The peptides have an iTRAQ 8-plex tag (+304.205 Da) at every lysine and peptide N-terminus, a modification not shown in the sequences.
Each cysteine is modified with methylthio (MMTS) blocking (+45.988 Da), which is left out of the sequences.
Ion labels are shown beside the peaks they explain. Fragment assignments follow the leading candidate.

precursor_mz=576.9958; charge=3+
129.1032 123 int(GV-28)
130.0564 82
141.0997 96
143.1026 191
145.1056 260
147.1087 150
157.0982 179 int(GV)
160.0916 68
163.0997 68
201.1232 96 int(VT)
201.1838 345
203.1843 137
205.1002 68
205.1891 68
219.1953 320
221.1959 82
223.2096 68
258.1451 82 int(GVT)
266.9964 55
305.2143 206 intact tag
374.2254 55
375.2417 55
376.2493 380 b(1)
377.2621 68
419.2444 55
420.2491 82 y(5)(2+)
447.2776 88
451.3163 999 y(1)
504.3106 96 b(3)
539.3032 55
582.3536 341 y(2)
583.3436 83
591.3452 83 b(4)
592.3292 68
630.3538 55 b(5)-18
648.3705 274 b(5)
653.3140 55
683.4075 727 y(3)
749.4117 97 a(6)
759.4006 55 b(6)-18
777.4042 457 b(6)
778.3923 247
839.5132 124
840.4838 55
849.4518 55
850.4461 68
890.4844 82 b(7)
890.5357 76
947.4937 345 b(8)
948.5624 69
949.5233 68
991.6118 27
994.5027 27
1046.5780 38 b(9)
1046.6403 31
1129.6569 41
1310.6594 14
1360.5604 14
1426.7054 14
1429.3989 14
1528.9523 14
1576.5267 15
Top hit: AAGSGELGVTMK - 99%
Mods: only the fixed ones | Formula: C60[13C]14H129N19[15N]2O23S | Cleavages seen: 10 of 11 | Protein match: Filamin-B (FLNB, O75369) | Measured neutral mass: 1727.966 Da

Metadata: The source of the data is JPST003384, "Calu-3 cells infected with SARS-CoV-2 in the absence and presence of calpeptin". Organism of origin: Homo sapiens. Sample details: strain: Calu-3; material: cells. Digested with trypsin. Measurements were performed with TripleTOF 5600 as the instrument.